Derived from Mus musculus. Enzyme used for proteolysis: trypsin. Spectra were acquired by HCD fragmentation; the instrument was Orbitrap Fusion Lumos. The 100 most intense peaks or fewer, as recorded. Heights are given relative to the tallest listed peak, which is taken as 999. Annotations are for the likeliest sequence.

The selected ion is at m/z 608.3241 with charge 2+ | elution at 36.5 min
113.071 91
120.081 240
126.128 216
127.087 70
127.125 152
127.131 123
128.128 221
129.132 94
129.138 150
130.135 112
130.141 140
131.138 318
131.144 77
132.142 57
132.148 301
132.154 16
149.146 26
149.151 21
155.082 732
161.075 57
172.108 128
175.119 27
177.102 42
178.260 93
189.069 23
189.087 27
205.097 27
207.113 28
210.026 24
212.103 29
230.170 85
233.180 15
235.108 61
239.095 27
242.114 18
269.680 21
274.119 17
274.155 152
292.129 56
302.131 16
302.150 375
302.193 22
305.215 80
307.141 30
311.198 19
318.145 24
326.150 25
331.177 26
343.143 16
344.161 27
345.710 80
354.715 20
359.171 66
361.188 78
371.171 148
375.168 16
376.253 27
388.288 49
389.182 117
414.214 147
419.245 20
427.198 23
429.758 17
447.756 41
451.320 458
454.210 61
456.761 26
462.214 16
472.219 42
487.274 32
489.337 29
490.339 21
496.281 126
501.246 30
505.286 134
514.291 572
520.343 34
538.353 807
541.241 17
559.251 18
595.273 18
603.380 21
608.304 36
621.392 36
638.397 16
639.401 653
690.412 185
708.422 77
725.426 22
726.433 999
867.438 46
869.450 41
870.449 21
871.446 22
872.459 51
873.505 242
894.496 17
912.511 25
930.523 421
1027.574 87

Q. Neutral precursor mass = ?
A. Taking the proton mass 1.00728 off the m/z and then multiplying by 2 gives 1214.634 Da.

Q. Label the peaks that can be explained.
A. 726.43 = y4; 538.35 = y2; 155.08 = internal PG; 639.40 = y3; 514.29 = y7++; 451.32 = y1; 930.52 = y6; 302.15 = internal PGF; 131.14 = reporter; 132.15 = reporter; 873.51 = y5; 120.08 = imm(F); 128.13 = reporter; 126.13 = reporter; 127.13 = reporter; 129.14 = reporter; 130.14 = reporter; 505.29 = y7-H2O++; 127.13 = reporter; 389.18 = internal PGFS; 130.14 = reporter; 129.13 = reporter; 1027.57 = y7; 305.22 = intact tag; 131.14 = reporter; 708.42 = y4-H2O; 127.09 = internal PG-CO; 235.11 = internal FS; 161.08 = a2; 132.14 = reporter; 292.13 = internal GFS; 177.10 = internal GF-CO; 621.39 = y3-H2O; 520.34 = y2-H2O; 207.11 = internal FS-CO; 189.09 = internal ST; 205.10 = internal GF; 456.76 = y6-H2O++; 912.51 = y6-H2O; 189.07 = b2; 354.72 = y4-H2O++; 274.12 = internal GFS-H2O; 132.15 = reporter; 343.14 = b4

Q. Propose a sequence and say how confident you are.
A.
1) GMPGFSTSK[TMTpro]: almost certain, 99%

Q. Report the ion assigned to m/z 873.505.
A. At m/z 873.505 the ion is y5, which denotes the last 5 residues (FSTSK), charge 1+.

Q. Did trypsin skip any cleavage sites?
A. No.